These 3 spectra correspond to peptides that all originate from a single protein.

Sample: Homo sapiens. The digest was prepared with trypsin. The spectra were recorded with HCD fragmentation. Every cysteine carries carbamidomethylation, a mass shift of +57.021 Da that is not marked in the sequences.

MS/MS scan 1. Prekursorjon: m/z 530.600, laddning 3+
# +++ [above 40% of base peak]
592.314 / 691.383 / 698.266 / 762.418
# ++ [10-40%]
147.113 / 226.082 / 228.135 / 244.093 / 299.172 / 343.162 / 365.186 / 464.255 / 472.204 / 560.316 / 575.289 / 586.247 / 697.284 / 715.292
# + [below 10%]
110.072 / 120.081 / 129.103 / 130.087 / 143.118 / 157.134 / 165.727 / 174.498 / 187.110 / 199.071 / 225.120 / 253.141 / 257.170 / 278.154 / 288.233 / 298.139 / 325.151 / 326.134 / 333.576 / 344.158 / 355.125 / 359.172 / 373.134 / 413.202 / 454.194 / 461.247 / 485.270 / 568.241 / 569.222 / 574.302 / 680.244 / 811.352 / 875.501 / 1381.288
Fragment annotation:
m/z 147.11: y1
m/z 278.15: y2
m/z 365.19: y3
m/z 464.26: y4
m/z 592.31: y5
m/z 691.38: y6
m/z 762.42: y7
m/z 875.50: y8
m/z 244.09: b2
m/z 343.16: b3
m/z 472.20: b4
m/z 586.25: b5
m/z 715.29: b6
m/z 129.10: y1-H2O
m/z 130.09: y1-NH3
m/z 574.30: y5-H2O
m/z 575.29: y5-NH3
m/z 226.08: b2-H2O
m/z 325.15: b3-H2O
m/z 326.13: b3-NH3
m/z 454.19: b4-H2O
m/z 568.24: b5-H2O
m/z 569.22: b5-NH3
m/z 697.28: b6-H2O
m/z 698.27: b6-NH3
m/z 811.35: b7-NH3
m/z 187.11: int(VS)
m/z 228.14: int(VQ)
m/z 299.17: int(AVQ)
m/z 355.13: int(ENE-H2O)
m/z 373.13: int(ENE)
Proposed peptide: QDVENELAVQVSMK
Confidence in the match: near certain
Next best: none

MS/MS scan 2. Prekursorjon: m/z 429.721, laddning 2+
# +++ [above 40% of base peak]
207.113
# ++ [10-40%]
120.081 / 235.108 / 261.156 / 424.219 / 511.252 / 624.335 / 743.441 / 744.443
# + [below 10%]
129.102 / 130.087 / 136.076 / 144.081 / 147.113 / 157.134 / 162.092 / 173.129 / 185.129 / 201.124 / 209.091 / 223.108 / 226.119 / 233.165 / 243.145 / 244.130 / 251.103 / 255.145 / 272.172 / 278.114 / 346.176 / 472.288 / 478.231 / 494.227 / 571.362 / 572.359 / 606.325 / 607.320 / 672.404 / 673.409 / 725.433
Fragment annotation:
m/z 147.11: y1
m/z 261.16: y2
m/z 424.22: y3
m/z 511.25: y4
m/z 624.34: y5
m/z 235.11: b2
m/z 129.10: y1-H2O
m/z 130.09: y1-NH3
m/z 243.15: y2-H2O
m/z 244.13: y2-NH3
m/z 494.23: y4-NH3
m/z 606.33: y5-H2O
m/z 207.11: a2
m/z 173.13: int(LS-CO)
m/z 201.12: int(LS)
m/z 223.11: int(SY-CO)
m/z 251.10: int(SY)
m/z 278.11: int(YN)
m/z 478.23: int(LSYN)
m/z 120.08: imm(F)
m/z 136.08: imm(Y)
Proposed peptide: SFLSYNK
Confidence in the match: near certain
Next best: none

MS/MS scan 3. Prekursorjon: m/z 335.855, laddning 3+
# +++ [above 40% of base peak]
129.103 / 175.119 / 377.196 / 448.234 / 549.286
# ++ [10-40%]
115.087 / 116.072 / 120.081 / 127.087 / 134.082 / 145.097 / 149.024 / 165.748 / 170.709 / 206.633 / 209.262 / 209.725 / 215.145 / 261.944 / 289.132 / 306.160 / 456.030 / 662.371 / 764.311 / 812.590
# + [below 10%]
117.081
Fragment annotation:
m/z 175.12: y1
m/z 306.16: y2
m/z 377.20: y3
m/z 448.23: y4
m/z 549.29: y5
m/z 662.37: y6
m/z 289.13: y2-NH3
Proposed peptide: TNKITAAMR
Confidence in the match: near certain
Next best: none

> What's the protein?
RUN and FYVE domain-containing protein 2 (RUFY2, Q8WXA3).

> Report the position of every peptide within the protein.
SFLSYNK (63-69), QDVENELAVQVSMK (313-326), TNKITAAMR (389-397).

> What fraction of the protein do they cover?
The coverage comes to 30 of 606 residues, or 5%.